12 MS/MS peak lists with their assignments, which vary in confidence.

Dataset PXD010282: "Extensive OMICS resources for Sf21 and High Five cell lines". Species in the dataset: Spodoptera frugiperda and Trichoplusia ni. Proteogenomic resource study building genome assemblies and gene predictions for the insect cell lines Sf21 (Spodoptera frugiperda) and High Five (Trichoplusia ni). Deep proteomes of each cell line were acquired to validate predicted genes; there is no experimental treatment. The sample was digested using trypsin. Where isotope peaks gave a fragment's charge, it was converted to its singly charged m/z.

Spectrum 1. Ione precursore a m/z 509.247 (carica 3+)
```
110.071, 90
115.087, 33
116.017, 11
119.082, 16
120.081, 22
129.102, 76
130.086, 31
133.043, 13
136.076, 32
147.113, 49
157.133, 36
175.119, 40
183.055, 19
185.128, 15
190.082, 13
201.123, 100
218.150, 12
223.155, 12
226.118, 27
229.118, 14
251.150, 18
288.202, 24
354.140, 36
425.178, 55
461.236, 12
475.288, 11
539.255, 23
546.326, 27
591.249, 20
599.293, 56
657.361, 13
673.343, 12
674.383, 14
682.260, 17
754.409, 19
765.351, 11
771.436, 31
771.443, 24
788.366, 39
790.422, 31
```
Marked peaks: y1 +K at 147.113; y4 +TNL at 475.288; y5 +A at 546.326; y6 +Q at 674.383; y7 +P at 771.436; b3 +DTH at 354.140; b4 +A at 425.178; b6 +PC[+57.0215] at 682.260; y1-18 at 129.102; y1-17 at 130.086; y6-17 at 657.361; y7-17 at 754.409; imm. H at 110.071; imm. C(cam) at 133.043
Top candidate: DTHAPC[+57.0215]APQATNLK with an M+2 precursor - 0.99
PTMs: carbamidomethylation on C6
Theoretical neutral mass: 1522.7198 Da
Bond coverage: 8 of 13

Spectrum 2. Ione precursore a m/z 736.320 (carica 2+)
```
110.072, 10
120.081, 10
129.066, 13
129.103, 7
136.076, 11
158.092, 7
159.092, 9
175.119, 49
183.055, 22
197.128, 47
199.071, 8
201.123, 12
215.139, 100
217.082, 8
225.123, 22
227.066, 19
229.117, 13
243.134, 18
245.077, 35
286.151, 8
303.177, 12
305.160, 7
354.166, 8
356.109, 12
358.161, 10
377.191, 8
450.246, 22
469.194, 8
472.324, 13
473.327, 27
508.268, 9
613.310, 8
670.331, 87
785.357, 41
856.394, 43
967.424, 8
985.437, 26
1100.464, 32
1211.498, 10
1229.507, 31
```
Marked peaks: y1 +R at 175.119; y2 +Q at 303.177; y3 +F at 450.246; y4 +Y at 613.310; y5 +G at 670.331; y6 +N[+0.9840] at 785.357; y7 +A at 856.394; y8 +E at 985.437; y9 +D at 1100.464; y10 +E at 1229.507; b2 +EI at 243.134; y1-17 at 158.092; y2-17 at 286.151; y8-18 at 967.424; y10-18 at 1211.498; b2-18 at 225.123; b3-18 at 354.166; b4-18 at 469.194; a2 at 215.139; internal ED-28 at 217.082; internal ED-18 at 227.066; internal ED at 245.077; internal IED at 358.161; imm. F at 120.081; imm. Y at 136.076
Top candidate: EIEDEAN[+0.9840]GYFQR - 0.99
PTMs: deamidation on N7
Theoretical neutral mass: 1470.6263 Da
Bond coverage: 10 of 11

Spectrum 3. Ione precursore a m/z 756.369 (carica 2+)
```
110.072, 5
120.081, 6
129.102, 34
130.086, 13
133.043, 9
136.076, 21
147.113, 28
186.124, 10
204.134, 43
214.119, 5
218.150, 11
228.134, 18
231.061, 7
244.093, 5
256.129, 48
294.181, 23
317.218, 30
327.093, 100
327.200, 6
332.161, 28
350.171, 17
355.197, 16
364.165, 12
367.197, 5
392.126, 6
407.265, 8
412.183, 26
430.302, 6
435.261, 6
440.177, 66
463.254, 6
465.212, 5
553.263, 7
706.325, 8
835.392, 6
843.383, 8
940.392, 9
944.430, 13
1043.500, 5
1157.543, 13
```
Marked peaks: y1 +K at 147.113; y2 +A at 218.150; y6 at 706.325; y7 +H at 843.383; y8 +T at 944.430; y9 +V at 1043.500; y10 +N at 1157.543; b2 +[+27.9949]-NL at 256.129; b3 +V at 355.197; y1-18 at 129.102; y1-17 at 130.086; a2 at 228.134; a3 at 327.200; imm. H at 110.072
Top candidate: [+27.9949]-NLVNVTHTEEEAK - 0.80

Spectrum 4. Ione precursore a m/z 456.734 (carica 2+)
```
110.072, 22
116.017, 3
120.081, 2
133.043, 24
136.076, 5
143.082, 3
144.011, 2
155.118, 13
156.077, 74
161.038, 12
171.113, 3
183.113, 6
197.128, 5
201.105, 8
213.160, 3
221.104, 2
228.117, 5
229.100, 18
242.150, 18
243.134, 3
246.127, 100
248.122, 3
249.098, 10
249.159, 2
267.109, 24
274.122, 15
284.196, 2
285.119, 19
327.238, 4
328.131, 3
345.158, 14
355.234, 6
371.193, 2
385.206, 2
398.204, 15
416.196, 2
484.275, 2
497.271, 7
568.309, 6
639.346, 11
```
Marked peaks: y1 +H at 156.077; y2 +E at 285.119; y3 +L at 398.204; y4 +V at 497.271; y5 +A at 568.309; y6 +A at 639.346; b2 +C[+57.0215]L at 274.122; b3 +A at 345.158; b4 +A at 416.196; y2-18 at 267.109; a1 at 133.043; a2 at 246.127; internal AA at 143.082; internal AV at 171.113; internal VL at 213.160; internal AAV at 242.150; internal LE at 243.134; internal AVL at 284.196; internal LAAV at 355.234; imm. H at 110.072
Top candidate: C[+57.0215]LAAVLEH - 0.99
PTMs: carbamidomethylation on C1
Theoretical neutral mass: 911.4535 Da
Bond coverage: 6 of 7
Peptide ends: one end was not made by the enzyme

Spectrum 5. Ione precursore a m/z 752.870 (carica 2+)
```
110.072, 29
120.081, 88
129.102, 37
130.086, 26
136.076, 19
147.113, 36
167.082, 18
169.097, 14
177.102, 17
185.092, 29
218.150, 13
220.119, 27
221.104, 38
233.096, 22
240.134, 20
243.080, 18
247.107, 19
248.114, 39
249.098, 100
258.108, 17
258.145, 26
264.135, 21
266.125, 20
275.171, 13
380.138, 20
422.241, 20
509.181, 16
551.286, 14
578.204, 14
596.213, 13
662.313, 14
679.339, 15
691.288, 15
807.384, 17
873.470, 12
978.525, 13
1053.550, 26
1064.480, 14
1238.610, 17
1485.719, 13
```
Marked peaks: y1 +K at 147.113; y2 +Q at 275.171; y3 +F at 422.241; y4 +E at 551.286; y5 +Q at 679.339; y8 +SLV at 978.525; y10 +ME at 1238.610; b2 +QH at 266.125; y1-18 at 129.102; y1-17 at 130.086; y2-17 at 258.145; y5-17 at 662.313; b2-18 at 248.114; b2-17 at 249.098; b3-17 at 380.138; b4-17 at 509.181; b5-17 at 596.213; b7-18 at 807.384; b9-18 at 1064.480; internal QE at 258.108; imm. H at 110.072; imm. F at 120.081
Top candidate: QHMESLVQEFQK with an M+1 precursor - 0.99
PTMs: none
Theoretical neutral mass: 1502.7188 Da
Bond coverage: 7 of 11

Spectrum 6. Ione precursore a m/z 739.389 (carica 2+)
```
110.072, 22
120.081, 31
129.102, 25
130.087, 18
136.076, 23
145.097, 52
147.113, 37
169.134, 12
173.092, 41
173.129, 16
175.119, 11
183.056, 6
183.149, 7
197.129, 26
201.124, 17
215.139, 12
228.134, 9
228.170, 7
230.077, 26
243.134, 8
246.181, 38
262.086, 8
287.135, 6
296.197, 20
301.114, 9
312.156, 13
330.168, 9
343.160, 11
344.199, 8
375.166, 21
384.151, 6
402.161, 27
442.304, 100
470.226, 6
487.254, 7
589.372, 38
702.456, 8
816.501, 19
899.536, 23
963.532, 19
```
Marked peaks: y1 +K at 147.113; y2 +V at 246.181; y4 +PV at 442.304; y5 +F at 589.372; y6 +I at 702.456; y7 +N at 816.501; y8 +M[+15.9949] at 963.532; b2 +TA at 173.092; b3 +N at 287.135; b4 +D at 402.161; y1-18 at 129.102; y1-17 at 130.087; y2-18 at 228.170; y8-64 at 899.536; b4-18 at 384.151; a2 at 145.097; internal PV-28 at 169.134; internal PV at 197.129; internal NI at 228.134; internal ND at 230.077; internal M[+15.9949]N at 262.086; internal PVV at 296.197; internal AND at 301.114; internal NDI at 343.160; internal FPV at 344.199; imm. F at 120.081
Top candidate: TANDIM[+15.9949]NIFPVVK - 0.99
PTMs: oxidation on M6
Theoretical neutral mass: 1476.7647 Da
Bond coverage: 10 of 12
Peptide ends: one end was not made by the enzyme

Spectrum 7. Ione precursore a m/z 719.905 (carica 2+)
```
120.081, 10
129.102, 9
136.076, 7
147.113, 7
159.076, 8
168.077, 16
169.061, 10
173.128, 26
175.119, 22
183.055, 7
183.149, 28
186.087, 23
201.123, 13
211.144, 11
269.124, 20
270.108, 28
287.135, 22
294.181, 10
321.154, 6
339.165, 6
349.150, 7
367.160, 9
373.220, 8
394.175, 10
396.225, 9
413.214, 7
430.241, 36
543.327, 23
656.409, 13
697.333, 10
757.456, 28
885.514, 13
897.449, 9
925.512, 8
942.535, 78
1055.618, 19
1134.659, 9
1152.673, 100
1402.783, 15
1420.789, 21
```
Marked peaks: y1 +R at 175.119; y3 +PT at 373.220; y4 +G at 430.241; y5 +L at 543.327; y6 +I at 656.409; y7 +T at 757.456; y8 +Q at 885.514; y9 +G at 942.535; y10 +L at 1055.618; y11 +P at 1152.673; b2 +QG at 186.087; b3 +T at 287.135; y4-17 at 413.214; y9-17 at 925.512; y11-18 at 1134.659; b2-18 at 168.077; b2-17 at 169.061; b3-18 at 269.124; b3-17 at 270.108; b4-17 at 367.160; internal GT at 159.076; internal PL-28 at 183.149; internal PL at 211.144; internal PLGQ at 396.225
Top candidate: QGTPLGQTILGPTR - 0.99
PTMs: none
Theoretical neutral mass: 1437.7940 Da
Bond coverage: 11 of 13
Species: Spodoptera frugiperda
Peptide ends: one end was not made by the enzyme

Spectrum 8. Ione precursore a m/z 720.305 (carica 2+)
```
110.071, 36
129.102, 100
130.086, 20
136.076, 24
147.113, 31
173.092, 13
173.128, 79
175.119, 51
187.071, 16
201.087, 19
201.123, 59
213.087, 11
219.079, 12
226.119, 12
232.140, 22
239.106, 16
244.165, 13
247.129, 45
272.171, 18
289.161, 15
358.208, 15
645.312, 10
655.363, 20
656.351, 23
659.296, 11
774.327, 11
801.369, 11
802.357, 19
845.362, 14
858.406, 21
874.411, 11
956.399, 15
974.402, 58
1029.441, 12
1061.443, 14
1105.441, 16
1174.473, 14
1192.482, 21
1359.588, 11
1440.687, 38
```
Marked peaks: y2 +LD at 247.129; b6 at 659.296; b7 +D at 774.327; b8 +A at 845.362; b9 +E at 974.402; b10 +M at 1105.441; b11 +S at 1192.482; b9-18 at 956.399; b11-18 at 1174.473
Top candidate: GDKKDDDAEMSLD with an M+1 precursor - 0.99
PTMs: none
Theoretical neutral mass: 1437.5930 Da
Bond coverage: 6 of 12

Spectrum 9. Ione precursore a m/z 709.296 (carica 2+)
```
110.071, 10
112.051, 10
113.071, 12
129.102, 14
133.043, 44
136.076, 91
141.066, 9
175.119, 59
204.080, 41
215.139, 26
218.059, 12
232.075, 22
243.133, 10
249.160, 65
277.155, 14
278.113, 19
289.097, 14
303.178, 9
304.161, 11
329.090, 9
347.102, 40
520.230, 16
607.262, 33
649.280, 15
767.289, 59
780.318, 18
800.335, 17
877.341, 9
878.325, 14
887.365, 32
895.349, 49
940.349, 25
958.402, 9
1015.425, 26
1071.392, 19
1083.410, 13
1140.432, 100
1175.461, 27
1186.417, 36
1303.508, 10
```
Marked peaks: y1 +R at 175.119; y3 +GA at 303.178; y5 +GC[+57.0215] at 520.230; y6 +S at 607.262; y7 +C[+57.0215] at 767.289; y8 +Q at 895.349; y10 +GM at 1083.410; y11 +G at 1140.432; y12 +Y at 1303.508; b2 +LY at 277.155; y8-18 at 877.341; y8-17 at 878.325; a2 at 249.160; internal GC[+57.0215] at 218.059; internal YGG at 278.113; internal QC[+57.0215] at 289.097; imm. C(cam) at 133.043; imm. Y at 136.076
Top candidate: LYGGMQC[+57.0215]SGC[+57.0215]GAR with an M+1 precursor - 0.99
PTMs: carbamidomethylation on C7 and carbamidomethylation on C10
Theoretical neutral mass: 1415.5744 Da
Bond coverage: 9 of 12

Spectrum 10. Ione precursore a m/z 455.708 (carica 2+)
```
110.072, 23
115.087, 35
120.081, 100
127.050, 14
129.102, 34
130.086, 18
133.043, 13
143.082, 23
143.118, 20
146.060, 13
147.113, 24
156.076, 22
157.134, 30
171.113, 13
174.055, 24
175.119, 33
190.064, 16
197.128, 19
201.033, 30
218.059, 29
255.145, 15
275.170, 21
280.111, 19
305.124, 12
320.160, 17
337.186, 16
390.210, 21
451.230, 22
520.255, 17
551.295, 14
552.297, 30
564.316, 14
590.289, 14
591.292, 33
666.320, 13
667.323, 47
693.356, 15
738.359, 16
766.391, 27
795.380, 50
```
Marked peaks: y1 +K at 147.113; y2 +W[+3.9949] at 337.186; y3 +N at 451.230; y4 +I at 564.316; y5 +E at 693.356; b2 +GC[+57.0215] at 218.059; y1-18 at 129.102; y1-17 at 130.086; y2-17 at 320.160; a2 at 190.064; imm. C(cam) at 133.043
Top candidate: GC[+57.0215]EINW[+3.9949]K - 0.90
PTMs: carbamidomethylation on C2 and oxidation to kynurenine on W6
Theoretical neutral mass: 909.4015 Da
Bond coverage: 5 of 6
Species: Spodoptera frugiperda

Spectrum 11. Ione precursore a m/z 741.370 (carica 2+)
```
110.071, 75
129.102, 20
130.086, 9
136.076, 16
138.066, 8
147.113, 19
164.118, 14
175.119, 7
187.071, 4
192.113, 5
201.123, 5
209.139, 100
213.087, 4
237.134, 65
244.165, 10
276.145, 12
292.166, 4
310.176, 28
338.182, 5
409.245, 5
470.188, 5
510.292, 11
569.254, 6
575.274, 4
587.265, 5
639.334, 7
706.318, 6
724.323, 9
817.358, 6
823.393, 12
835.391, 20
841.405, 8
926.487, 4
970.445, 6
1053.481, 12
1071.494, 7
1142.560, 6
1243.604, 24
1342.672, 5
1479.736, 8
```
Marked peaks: y1 +K at 147.113; y2 +Y at 310.176; y3 +V at 409.245; y4 +T at 510.292; y5 +E at 639.334; y8 +STV at 926.487; y10 +SE at 1142.560; y11 +T at 1243.604; y12 +V at 1342.672; b2 +HV at 237.134; b3 +T at 338.182; b8 at 841.405; b9 +E at 970.445; b10 +T at 1071.494; y1-18 at 129.102; y1-17 at 130.086; y2-18 at 292.166; b7-18 at 724.323; b8-18 at 823.393; b10-18 at 1053.481; a2 at 209.139; precursor at 1479.736; internal VT at 201.123; imm. H at 110.071; imm. Y at 136.076
Top candidate: HVTSESTVETVYK with an M+2 precursor - 0.99
PTMs: none
Theoretical neutral mass: 1478.7253 Da
Bond coverage: 9 of 12

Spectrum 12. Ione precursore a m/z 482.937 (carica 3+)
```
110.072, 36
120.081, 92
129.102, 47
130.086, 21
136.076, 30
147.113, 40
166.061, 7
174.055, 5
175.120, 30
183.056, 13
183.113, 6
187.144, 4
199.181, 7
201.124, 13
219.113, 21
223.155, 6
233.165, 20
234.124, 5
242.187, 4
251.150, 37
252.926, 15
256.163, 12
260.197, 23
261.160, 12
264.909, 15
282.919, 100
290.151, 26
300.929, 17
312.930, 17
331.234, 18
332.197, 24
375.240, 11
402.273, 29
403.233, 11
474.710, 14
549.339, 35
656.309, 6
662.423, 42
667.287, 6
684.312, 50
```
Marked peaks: y1 +K at 147.113; y2 +L at 260.197; y3 +A at 331.234; y4 +A at 402.273; y5 +F at 549.339; y6 +L at 662.423; b2 +LH at 251.150; b6 at 684.312; y1-18 at 129.102; y1-17 at 130.086; y2-18 at 242.187; b6-17 at 667.287; a2 at 223.155; internal FA at 219.113; internal LF-28 at 233.165; internal LF at 261.160; internal FAA at 290.151; internal LFA at 332.197; internal LFAA at 403.233; imm. H at 110.072; imm. F at 120.081
Top candidate: LHFDNGVLFAALK with an M+2 precursor - 0.99
PTMs: none
Theoretical neutral mass: 1443.7874 Da
Bond coverage: 8 of 12